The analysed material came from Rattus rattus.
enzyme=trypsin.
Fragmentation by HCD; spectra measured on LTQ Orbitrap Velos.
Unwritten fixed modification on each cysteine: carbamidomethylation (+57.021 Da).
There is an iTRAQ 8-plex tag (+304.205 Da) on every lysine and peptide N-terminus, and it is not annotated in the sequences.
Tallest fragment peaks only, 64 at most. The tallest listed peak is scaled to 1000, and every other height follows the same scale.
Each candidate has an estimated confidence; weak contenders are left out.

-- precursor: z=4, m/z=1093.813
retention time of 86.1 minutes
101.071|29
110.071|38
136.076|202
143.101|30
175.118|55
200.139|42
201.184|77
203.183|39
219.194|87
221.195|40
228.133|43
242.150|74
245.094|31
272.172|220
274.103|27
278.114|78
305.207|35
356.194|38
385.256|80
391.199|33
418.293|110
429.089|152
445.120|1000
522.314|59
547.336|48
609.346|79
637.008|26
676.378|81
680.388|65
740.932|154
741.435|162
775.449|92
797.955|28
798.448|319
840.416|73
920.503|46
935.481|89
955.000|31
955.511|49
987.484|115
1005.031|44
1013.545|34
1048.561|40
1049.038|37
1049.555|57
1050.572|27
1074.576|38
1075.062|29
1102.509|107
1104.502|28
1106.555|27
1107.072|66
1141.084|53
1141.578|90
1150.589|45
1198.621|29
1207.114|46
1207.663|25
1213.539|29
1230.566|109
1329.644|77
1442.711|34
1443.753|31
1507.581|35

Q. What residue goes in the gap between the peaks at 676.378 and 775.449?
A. The observed gap, 99.071, agrees with the residue mass of valine (V), 99.068.

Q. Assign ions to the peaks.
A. y1 = 175.118, y2 = 272.172, y3 = 385.256, y4 = 522.314, y5 = 609.346, y6 = 680.388, y7 = 840.416, y8 = 987.484, y9 = 1102.509, y10 = 1230.566, y11 = 1329.644, y12 = 1442.711, b1 = 418.293, b2 = 547.336, b3 = 676.378, b4 = 775.449, b5 = 935.481, b6 = 1048.561, b7^2 = 740.932, b8^2 = 798.448, b10^2 = 920.503, b12^2 = 1013.545, y10-NH3 = 1213.539, b11-H2O^2 = 955.000, b11-NH3^2 = 955.511, b12-NH3^2 = 1005.031, b15-H2O^2 = 1141.084, b15-NH3^2 = 1141.578, int NL-CO = 200.139, int NL = 228.133, int LQ = 242.150, int PM[+15.9949] = 245.094, int ADS = 274.103, int YN = 278.114, int NLQ = 356.194, int LYN = 391.199, Q immonium = 101.071, H immonium = 110.071, Y immonium = 136.076, tag ion = 305.207, b7^2 M+1 = 741.435

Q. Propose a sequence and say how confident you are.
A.
1. LEEVCLKDPM[+15.9949]SVADSLYNLQLVQDFCASHLPR (near certain, 99%)

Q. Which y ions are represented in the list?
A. y1, y2, y3, y4, y5, y6, y7, y8, y9, y10, y11 and y12.